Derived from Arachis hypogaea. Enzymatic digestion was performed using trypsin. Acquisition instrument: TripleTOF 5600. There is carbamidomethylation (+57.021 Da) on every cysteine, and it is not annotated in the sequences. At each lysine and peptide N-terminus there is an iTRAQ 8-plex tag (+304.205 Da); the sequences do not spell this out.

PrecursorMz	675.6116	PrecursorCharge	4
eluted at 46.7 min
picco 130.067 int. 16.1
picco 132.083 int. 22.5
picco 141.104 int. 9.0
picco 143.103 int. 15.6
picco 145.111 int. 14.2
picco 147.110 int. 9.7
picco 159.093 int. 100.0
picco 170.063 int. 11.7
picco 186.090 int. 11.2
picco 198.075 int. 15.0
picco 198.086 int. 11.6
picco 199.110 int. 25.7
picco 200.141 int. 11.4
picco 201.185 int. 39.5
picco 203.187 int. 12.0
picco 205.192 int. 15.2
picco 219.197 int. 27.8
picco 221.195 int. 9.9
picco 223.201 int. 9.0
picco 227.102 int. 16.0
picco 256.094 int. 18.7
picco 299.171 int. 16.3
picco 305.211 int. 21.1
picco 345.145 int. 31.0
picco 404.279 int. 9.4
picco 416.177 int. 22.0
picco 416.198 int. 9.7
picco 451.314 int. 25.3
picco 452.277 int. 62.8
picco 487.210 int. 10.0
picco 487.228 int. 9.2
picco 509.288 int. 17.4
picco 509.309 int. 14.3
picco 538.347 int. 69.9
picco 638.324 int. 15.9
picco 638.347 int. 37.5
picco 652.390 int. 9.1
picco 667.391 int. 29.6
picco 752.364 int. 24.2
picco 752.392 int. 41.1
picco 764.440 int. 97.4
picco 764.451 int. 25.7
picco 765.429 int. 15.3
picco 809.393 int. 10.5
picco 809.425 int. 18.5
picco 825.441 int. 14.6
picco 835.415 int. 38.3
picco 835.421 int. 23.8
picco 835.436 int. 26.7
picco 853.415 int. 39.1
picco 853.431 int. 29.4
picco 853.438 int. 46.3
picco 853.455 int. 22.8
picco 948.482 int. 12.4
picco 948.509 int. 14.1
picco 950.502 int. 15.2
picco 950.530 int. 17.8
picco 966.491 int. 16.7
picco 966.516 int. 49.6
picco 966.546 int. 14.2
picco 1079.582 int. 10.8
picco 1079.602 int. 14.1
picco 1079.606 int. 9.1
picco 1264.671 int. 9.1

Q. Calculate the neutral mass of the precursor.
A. Mass (neutral) 2698.417 Da, computed as (m/z − 1.00728) × 4.

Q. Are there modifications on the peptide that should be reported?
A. No.

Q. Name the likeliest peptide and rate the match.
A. FGENTIIANIDTGVWPESK
Confidence in the match: 99%

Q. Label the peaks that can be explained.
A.
159.09: imm. W
299.17: int(IAN)
305.21: cleaved tag
451.31: y1
452.28: b1
509.31: b2
538.35: y2
638.35: b3
667.39: y3
752.39: b4
764.45: y4
825.44: a5
835.42: b5-H2O
853.44: b5
948.51: b6-H2O
950.53: y5
966.52: b6
1079.60: b7
1264.67: b9

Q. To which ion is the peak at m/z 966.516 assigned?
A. The peak at m/z 966.516 is assigned to b6, which represents the first 6 residues (FGENTI), charge 1+.